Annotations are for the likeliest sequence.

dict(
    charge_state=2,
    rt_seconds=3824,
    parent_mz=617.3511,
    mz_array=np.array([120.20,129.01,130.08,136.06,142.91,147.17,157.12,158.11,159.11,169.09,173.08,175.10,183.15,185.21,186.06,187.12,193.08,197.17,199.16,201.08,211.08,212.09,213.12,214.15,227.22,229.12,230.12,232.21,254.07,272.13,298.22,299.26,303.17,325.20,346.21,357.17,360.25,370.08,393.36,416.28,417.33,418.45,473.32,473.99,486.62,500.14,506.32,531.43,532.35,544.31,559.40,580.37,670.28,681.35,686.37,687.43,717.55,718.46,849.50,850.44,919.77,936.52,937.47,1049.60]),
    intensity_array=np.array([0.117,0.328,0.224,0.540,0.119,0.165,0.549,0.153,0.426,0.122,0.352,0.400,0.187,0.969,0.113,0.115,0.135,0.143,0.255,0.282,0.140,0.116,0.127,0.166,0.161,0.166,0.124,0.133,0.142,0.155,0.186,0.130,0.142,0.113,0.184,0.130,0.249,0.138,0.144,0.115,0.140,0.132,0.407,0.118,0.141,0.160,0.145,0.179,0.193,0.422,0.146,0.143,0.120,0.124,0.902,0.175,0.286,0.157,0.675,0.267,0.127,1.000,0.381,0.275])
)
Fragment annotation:
175.10: y1 +R
303.17: y3 +GA
360.25: y4 +G
473.32: y5 +I
544.31: y6 +A
686.37: y8 +AA
849.50: y9 +Y
936.52: y10 +S
1049.60: y11 +L
185.21: b2 +LA
298.22: b3 +L
229.12: y2-NH3
157.12: a2
136.06: imm(Y)
687.43: y8 M+1
850.44: y9 M+1
937.47: y10 M+1
Suggested sequence: LALSYAAAIGGAR
Confidence: very strong
Modifications: none | Bond coverage: 9 of 12 | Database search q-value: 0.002 | From protein: Ketol-acid reductoisomerase (NADP(+)) (ilvC, A0QUX8) | Protein's organism: Mycolicibacterium smegmatis | Observed mass: 1232.688 Da | Order not fixed by the main ion series: L1-A2, G11-A12

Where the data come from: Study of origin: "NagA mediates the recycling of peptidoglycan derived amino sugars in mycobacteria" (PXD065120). Sample species: Mycolicibacterium smegmatis. Digest: trypsin. Run on Orbitrap Fusion. Expect fragment mass errors of up to 0.5 m/z.